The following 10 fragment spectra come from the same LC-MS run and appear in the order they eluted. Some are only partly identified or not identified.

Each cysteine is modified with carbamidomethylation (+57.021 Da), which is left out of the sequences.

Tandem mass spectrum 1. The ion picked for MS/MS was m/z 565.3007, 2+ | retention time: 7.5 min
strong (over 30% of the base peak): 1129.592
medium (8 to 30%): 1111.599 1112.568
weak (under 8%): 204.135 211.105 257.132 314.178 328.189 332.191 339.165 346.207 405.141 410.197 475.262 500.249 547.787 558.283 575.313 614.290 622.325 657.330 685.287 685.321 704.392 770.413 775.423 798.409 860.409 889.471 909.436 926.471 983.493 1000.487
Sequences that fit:
1. LRDDNALQGK 90%
Chemical formula: C46H80N16O17
Monoisotopic mass: 1128.5887 Da
From protein: Radical SAM domain protein (Amuc_0792, B2UQ91)
Fragment matches: 204.135 (y2) | 332.191 (y3) | 500.249 (b4) | 614.290 (b5) | 657.330 (a6) | 685.321 (b6) | 770.413 (a7) | 798.409 (b7) | 860.409 (y8) | 909.436 (b8-NH3) | 926.471 (b8) | 983.493 (b9) | 1129.592 (parent)

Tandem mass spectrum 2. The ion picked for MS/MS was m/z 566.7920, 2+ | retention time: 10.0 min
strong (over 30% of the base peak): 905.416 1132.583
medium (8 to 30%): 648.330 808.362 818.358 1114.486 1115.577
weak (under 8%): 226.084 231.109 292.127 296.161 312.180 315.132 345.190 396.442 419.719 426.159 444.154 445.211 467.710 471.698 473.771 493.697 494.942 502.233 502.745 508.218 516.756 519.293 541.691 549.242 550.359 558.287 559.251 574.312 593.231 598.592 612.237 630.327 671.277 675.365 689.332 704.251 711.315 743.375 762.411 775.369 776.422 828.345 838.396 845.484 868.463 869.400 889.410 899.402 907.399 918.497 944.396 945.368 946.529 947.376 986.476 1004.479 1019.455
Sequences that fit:
1. KVPCEGPAFK 99%
Chemical formula: C51H81N13O14S
Monoisotopic mass: 1131.5747 Da
From protein: Sialate O-acetylesterase domain-containing protein (Amuc_0454, B2UNI0)
Fragment matches: 444.154 (internal PCEG) | 502.745 (y9++) | 519.293 (y5) | 558.287 (parent-NH3++) | 630.327 (y6-H2O) | 648.330 (y6) | 808.362 (y7) | 905.416 (y8) | 986.476 (b9) | 1004.479 (y9) | 1132.583 (parent)

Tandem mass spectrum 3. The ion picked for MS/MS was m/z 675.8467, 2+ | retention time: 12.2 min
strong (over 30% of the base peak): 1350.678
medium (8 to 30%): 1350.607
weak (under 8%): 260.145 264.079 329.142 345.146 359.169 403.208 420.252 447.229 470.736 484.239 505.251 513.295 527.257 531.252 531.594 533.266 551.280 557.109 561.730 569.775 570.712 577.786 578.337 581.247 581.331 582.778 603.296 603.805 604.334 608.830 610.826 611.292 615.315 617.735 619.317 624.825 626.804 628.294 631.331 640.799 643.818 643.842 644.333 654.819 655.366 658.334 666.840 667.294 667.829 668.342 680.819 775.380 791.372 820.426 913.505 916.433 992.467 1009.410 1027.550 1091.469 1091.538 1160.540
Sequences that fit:
1. MKDGVM[Oxidation]IINTGR 90%
Chemical formula: C55H99N17O18S2
Monoisotopic mass: 1349.6795 Da
From protein: 2,3-bisphosphoglycerate-dependent phosphoglycerate mutase (gpmA, B2UQ72)
Fragment matches: 260.145 (b2) | 447.229 (y4) | 531.252 (b5) | 551.280 (b10-H2O++) | 643.842 (parent-CH4SO++) | 666.840 (parent-H2O++) | 791.372 (b7) | 820.426 (y7) | 1027.550 (y10-CH4SO) | 1091.538 (y10) | 1350.678 (parent)

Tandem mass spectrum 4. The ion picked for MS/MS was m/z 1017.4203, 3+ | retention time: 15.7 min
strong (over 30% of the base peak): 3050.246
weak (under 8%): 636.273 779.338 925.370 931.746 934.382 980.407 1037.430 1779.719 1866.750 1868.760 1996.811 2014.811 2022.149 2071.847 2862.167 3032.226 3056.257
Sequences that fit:
1. STNSCACSASTDKFVYSFGGGSADGNGSMK 60%
2. anything else 40%
Fragment matches: 636.273 (y14++) | 779.338 (y8) | 925.370 (b17-NH3++) | 980.407 (y11) | 1037.430 (y12) | 1779.719 (b16) | 1866.750 (b17) | 1996.811 (b18-NH3) | 2862.167 (y28) | 3050.246 (parent)

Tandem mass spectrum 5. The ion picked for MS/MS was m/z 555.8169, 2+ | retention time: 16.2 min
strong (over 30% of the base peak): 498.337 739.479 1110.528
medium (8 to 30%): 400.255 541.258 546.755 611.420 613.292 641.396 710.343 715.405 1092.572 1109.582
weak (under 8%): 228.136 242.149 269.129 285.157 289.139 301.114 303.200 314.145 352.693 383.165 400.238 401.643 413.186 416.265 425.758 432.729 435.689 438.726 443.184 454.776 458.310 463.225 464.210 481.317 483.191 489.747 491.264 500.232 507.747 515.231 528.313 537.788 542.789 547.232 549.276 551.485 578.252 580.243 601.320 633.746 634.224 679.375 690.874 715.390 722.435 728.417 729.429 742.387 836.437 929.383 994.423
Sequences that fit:
1. ADGQQLPLIR 90%
Chemical formula: C48H83N15O15
Monoisotopic mass: 1109.6193 Da
From protein: Replication restart protein PriA (priA, B2ULA1)
Fragment matches: 301.114 (internal DGQ) | 314.145 (internal GQQ) | 425.758 (y7-NH3++) | 498.337 (y4) | 611.420 (y5) | 613.292 (b6) | 710.343 (b7) | 739.479 (y6)

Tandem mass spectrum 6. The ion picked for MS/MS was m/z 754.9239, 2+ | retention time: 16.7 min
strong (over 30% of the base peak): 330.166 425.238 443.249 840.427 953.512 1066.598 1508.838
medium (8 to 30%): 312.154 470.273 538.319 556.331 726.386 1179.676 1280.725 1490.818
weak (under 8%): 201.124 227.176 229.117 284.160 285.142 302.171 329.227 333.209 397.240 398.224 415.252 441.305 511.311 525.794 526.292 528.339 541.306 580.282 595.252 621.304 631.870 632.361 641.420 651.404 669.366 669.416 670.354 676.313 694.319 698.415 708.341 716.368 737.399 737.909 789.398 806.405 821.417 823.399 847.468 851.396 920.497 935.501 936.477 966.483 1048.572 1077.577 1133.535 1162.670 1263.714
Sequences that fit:
1. DLTIIINGQAHSVK 99%
Chemical formula: C66H113N19O21
Monoisotopic mass: 1507.8358 Da
From protein: Methylmalonyl-CoA carboxytransferase (Amuc_2034, B2UP73)
Fragment matches: 201.124 (a2) | 227.176 (internal II) | 229.117 (b2) | 302.171 (a3) | 312.154 (b3-H2O) | 330.166 (b3) | 333.209 (y3) | 415.252 (a4) | 425.238 (b4-H2O) | 441.305 (internal LTII) | 443.249 (b4) | 470.273 (y4) | 528.339 (a5) | 538.319 (b5-H2O) | 541.306 (y5) | 556.331 (b5) | 632.361 (y12-NH3++) | 641.420 (a6) | 651.404 (b6-H2O) | 669.366 (y6) | 669.416 (b6) | 726.386 (y7) | 823.399 (y8-NH3) | 840.427 (y8) | 935.501 (y9-H2O) | 936.477 (y9-NH3) | 953.512 (y9) | 1066.598 (y10) | 1179.676 (y11) | 1263.714 (y12-NH3) | 1280.725 (y12) | 1508.838 (parent)

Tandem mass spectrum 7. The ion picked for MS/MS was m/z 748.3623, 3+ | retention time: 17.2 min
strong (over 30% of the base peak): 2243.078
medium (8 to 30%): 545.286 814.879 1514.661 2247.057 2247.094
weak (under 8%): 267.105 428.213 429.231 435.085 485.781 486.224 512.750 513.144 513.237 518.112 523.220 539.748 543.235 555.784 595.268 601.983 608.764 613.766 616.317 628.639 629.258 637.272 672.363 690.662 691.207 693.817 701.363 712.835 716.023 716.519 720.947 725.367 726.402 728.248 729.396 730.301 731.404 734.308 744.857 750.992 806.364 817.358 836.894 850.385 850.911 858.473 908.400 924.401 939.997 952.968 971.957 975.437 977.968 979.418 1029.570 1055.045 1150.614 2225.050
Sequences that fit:
1. NHNPEHIENMGLQLAPLCR 99%
Chemical formula: C94H151N31O29S2
Monoisotopic mass: 2242.0735 Da
From protein: Thiamine-phosphate synthase (thiE, B2UNA3)
Fragment matches: 429.231 (y7++) | 485.781 (y8++) | 486.224 (b8++) | 543.235 (b9++) | 545.286 (y4) | 608.764 (b10++) | 616.317 (y5) | 637.272 (b11++) | 693.817 (b12++) | 701.363 (y12++) | 729.396 (y6) | 1514.661 (b13) | 2243.078 (parent)

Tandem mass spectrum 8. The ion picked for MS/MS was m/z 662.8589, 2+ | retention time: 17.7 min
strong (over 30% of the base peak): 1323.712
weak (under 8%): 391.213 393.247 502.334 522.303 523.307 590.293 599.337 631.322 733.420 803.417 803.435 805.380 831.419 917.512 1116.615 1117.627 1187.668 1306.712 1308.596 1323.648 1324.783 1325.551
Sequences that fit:
1. HASLLADDILTR 90%
Chemical formula: C57H97N17O19
Monoisotopic mass: 1323.7147 Da
From protein: Terpene cyclase/mutase family protein (Amuc_0696, B2UPZ8)
Fragment matches: 391.213 (b4-H2O) | 502.334 (y4) | 522.303 (b5) | 803.435 (y7) | 805.380 (b8-H2O) | 1116.615 (y10) | 1117.627 (y10 isotope) | 1187.668 (y11)

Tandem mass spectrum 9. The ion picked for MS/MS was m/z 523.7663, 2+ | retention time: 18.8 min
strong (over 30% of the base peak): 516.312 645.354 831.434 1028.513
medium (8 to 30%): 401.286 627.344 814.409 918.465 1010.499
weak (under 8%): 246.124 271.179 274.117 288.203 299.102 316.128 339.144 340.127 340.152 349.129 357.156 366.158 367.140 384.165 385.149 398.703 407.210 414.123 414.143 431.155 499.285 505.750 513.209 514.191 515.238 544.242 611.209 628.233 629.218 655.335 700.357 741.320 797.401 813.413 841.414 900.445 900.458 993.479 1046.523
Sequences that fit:
1. QSWEDLIR 99%
Chemical formula: C46H71N13O15
Monoisotopic mass: 1045.5193 Da
From protein: Diaminopimelate decarboxylase (lysA, B2UQ22)
Fragment matches: 246.124 (internal SW-CO) | 271.179 (y2-NH3) | 274.117 (internal SW) | 288.203 (y2) | 316.128 (internal WE) | 384.165 (b3-H2O) | 385.149 (b3-NH3) | 401.286 (y3) | 431.155 (internal WED) | 499.285 (y4-NH3) | 513.209 (b4-H2O) | 514.191 (b4-NH3) | 516.312 (y4) | 544.242 (internal WEDL) | 627.344 (y5-H2O) | 628.233 (b5-H2O) | 629.218 (b5-NH3) | 645.354 (y5) | 741.320 (b6-H2O) | 814.409 (y6-NH3) | 831.434 (y6) | 900.458 (y7-H2O) | 918.465 (y7) | 1046.523 (parent)

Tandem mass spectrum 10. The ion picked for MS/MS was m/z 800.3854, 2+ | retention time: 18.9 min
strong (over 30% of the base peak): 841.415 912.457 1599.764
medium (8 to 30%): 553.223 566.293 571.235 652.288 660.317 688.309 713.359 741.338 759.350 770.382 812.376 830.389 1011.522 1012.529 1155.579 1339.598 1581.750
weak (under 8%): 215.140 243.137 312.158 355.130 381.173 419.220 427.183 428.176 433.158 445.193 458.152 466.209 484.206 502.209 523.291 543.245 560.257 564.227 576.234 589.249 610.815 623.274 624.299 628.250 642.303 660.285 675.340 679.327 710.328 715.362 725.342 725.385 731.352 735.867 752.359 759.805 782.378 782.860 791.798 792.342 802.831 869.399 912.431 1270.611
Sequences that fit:
1. ELSDGSVAAGFFNTGK 99%
Chemical formula: C70H106N18O25
Monoisotopic mass: 1598.7577 Da
From protein: Alpha-galactosidase (Amuc_1187, B2URC7)
Fragment matches: 215.140 (a2) | 243.137 (b2) | 312.158 (b3-H2O) | 419.220 (y4) | 427.183 (b4-H2O) | 445.193 (b4) | 466.209 (internal GFFN) | 484.206 (b5-H2O) | 502.209 (b5) | 566.293 (y5) | 571.235 (b6-H2O) | 589.249 (b6) | 660.317 (a7) | 679.327 (y14++) | 688.309 (b7) | 713.359 (y6) | 731.352 (a8) | 735.867 (y15++) | 741.338 (b8-H2O) | 752.359 (y7-H2O) | 759.350 (b8) | 770.382 (y7) | 812.376 (b9-H2O) | 830.389 (b9) | 841.415 (y8) | 869.399 (b10-H2O) | 912.457 (y9) | 1011.522 (y10) | 1012.529 (y10 isotope) | 1155.579 (y12) | 1270.611 (y13) | 1599.764 (parent)

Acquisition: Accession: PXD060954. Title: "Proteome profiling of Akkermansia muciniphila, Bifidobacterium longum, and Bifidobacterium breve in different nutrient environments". The sample was taken from Akkermansia muciniphila ATCC BAA-835. The study asks how glycans shape growth and protein expression of Akkermansia muciniphila, Bifidobacterium breve and Bifidobacterium longum in monoculture and pairwise co-culture. Cultures were grown anaerobically for 24 h in BHI base medium alone or with glucose + N-acetylglucosamine, mucin or arabinoxylan, with three biological replicates each, and analysed by label-free proteomics. Recorded for this sample: strain: ATCC BAA-835; treatment: monoculture; medium: BHI base medium; material: cell pellet; time: 24 h. The digest was prepared with trypsin. Acquisition instrument: timsTOF Pro.